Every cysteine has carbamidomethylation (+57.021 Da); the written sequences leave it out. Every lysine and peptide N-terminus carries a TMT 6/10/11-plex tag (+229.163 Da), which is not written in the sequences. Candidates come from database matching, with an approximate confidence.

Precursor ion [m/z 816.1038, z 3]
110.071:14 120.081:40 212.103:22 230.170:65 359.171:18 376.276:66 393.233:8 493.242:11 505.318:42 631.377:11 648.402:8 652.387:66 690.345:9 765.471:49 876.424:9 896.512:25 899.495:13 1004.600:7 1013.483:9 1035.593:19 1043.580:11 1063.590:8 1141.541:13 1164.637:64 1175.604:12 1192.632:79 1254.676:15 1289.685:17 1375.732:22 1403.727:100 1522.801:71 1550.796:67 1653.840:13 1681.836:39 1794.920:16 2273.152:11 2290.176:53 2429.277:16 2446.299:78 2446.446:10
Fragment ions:
y1 +K: 376.276
y2 +E: 505.318
y3 +F: 652.387
y4 +L: 765.471
y5 +M: 896.512
y6 +F: 1043.580
y8 +PN: 1254.676
b1 +Y: 393.233
b3 +VR: 648.402
b8: 1063.590
b9 +E: 1192.632
b10 +P: 1289.685
b11 +N: 1403.727
b12 +F: 1550.796
b13 +M: 1681.836
b14 +L: 1794.920
b3-NH3: 631.377
b7-NH3: 899.495
b9-NH3: 1175.604
a8: 1035.593
a9: 1164.637
a11: 1375.732
a12: 1522.801
a13: 1653.840
precursor: 2446.299
internal-PN: 212.103
internal-PNF: 359.171
imm(F): 120.081
whole tag: 230.170
Leading candidate: YVRPGGGFEPNFMLFEK
Confidence: 99%
Mods: only the fixed ones
Elemental formula: C110[13C]8H174N24[15N]2O28S
Theoretical neutral mass: 2445.2921 Da
Intensity explained: 87%
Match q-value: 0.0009
Source protein: Glutathione peroxidase 1 (GPX1, P07203)
Location: 98-114
Precursor neutral mass: 2445.290 Da

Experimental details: Sample origin: Homo sapiens. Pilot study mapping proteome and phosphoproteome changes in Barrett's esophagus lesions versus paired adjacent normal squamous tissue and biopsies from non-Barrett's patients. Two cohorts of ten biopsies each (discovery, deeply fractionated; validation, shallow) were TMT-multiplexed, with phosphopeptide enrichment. The sample: material: esophageal biopsy; multiplexed: Barrett's esophagus, paired adjacent normal and non-Barrett's control biopsies. Digestion enzyme: trypsin. Instrument used: Q Exactive HF-X. Multiply charged fragments may be listed at their singly charged m/z, since the data were charge-deconvoluted.